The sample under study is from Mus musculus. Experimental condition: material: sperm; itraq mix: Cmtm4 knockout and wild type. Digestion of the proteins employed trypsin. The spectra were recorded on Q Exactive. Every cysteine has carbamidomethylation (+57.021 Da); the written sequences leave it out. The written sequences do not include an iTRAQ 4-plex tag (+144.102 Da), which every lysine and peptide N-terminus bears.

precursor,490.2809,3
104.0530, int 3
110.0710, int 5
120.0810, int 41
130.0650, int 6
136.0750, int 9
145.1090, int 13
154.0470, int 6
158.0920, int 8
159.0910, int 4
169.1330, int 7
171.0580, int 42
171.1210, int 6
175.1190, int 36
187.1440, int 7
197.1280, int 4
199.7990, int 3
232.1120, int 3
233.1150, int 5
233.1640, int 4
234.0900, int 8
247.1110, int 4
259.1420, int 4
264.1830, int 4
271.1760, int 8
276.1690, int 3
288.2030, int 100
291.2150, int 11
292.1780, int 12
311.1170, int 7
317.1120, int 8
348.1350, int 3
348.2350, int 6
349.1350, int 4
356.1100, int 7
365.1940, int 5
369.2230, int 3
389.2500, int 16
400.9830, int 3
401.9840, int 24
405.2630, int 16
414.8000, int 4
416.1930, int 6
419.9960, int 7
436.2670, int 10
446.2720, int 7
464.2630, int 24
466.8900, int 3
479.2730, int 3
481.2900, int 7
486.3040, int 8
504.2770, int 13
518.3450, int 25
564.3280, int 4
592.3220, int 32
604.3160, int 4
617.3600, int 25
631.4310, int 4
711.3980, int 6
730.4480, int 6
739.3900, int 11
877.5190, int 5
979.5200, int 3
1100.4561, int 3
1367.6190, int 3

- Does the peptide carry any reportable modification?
  Negative.

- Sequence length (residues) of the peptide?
  11 amino acid residues.

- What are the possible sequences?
  YGVQFLLDTLR (confidence 99%)

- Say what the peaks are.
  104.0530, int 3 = unknown
110.0710, int 5 = unknown
120.0810, int 41 = imm(F)
130.0650, int 6 = unknown
136.0750, int 9 = imm(Y)
145.1090, int 13 = tag ion
154.0470, int 6 = unknown
158.0920, int 8 = y1-NH3
159.0910, int 4 = unknown
169.1330, int 7 = unknown
171.0580, int 42 = unknown
171.1210, int 6 = unknown
175.1190, int 36 = y1
187.1440, int 7 = unknown
197.1280, int 4 = unknown
199.7990, int 3 = unknown
232.1120, int 3 = unknown
233.1150, int 5 = unknown
233.1640, int 4 = unknown
234.0900, int 8 = unknown
247.1110, int 4 = unknown
259.1420, int 4 = unknown
264.1830, int 4 = unknown
271.1760, int 8 = y2-NH3
276.1690, int 3 = unknown
288.2030, int 100 = y2
291.2150, int 11 = unknown
292.1780, int 12 = unknown
311.1170, int 7 = unknown
317.1120, int 8 = unknown
348.1350, int 3 = unknown
348.2350, int 6 = unknown
349.1350, int 4 = unknown
356.1100, int 7 = unknown
365.1940, int 5 = b2
369.2230, int 3 = unknown
389.2500, int 16 = y3
400.9830, int 3 = unknown
401.9840, int 24 = unknown
405.2630, int 16 = unknown
414.8000, int 4 = unknown
416.1930, int 6 = unknown
419.9960, int 7 = unknown
436.2670, int 10 = a3
446.2720, int 7 = unknown
464.2630, int 24 = b3
466.8900, int 3 = unknown
479.2730, int 3 = unknown
481.2900, int 7 = unknown
486.3040, int 8 = unknown
504.2770, int 13 = y4
518.3450, int 25 = unknown
564.3280, int 4 = a4
592.3220, int 32 = b4
604.3160, int 4 = unknown
617.3600, int 25 = y5
631.4310, int 4 = unknown
711.3980, int 6 = a5
730.4480, int 6 = y6
739.3900, int 11 = b5
877.5190, int 5 = y7
979.5200, int 3 = unknown
1100.4561, int 3 = unknown
1367.6190, int 3 = unknown

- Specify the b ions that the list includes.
  b2, b3, b4 and b5.

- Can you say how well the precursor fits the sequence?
  The m/z calculates to 490.2809, so the error is +0.1 ppm.

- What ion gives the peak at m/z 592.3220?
  The ion at m/z 592.3220 is b4, corresponding to the first 4 residues (YGVQ), charge 1+.

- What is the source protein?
  Neurobeachin like 1 (Nbeal1, E9PYP2), residues 1040 to 1050.